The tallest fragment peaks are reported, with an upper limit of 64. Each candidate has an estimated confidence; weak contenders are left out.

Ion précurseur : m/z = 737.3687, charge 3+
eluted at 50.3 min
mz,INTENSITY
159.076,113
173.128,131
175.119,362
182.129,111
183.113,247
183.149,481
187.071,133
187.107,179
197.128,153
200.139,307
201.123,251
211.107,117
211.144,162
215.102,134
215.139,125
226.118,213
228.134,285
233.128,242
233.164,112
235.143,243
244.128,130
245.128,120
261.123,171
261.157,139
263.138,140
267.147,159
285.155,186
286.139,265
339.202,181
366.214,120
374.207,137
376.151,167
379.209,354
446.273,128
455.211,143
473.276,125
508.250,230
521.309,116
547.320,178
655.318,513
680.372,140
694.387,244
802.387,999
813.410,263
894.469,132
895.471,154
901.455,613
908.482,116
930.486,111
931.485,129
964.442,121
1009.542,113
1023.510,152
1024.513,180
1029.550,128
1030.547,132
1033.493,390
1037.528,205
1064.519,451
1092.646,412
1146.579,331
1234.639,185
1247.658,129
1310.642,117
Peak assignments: 175.119 is y1, 182.129 is b2-H2O, 183.113 is b2-NH3, 200.139 is b2, 286.139 is int ADV, 379.209 is y3, 508.250 is y4, 655.318 is y5, 802.387 is y6, 813.410 is b9, 901.455 is y7, 1033.493 is b11, 1064.519 is y8, 1146.579 is b12
Potential peptides:
1. KADVVDAGGYGLYVFFEGFR, 0.99
Modifications: none; Calculated monoisotopic mass: 2209.0844 Da; Explained intensity: 40%; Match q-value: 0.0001; Source protein: DAK2 domain protein (COPRO5265_0277, B5Y797); Organism: Coprothermobacter proteolyticus; Precursor neutral mass: 2209.084 Da; Order not shown by the fragments: K1-A2, D3-G9, Y10-G11, G18-F19

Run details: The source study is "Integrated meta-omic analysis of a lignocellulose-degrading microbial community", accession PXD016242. Recorded for this sample: organism: SEM1b microbial consortium (Ruminiclostridium thermocellum, Coprothermobacter proteolyticus, Methanothermobacter thermautotrophicus and others); material: cells from culture; medium: spruce cellulose medium; time: 18 h. Digestion was done with trypsin. Instrument: Q Exactive, HCD.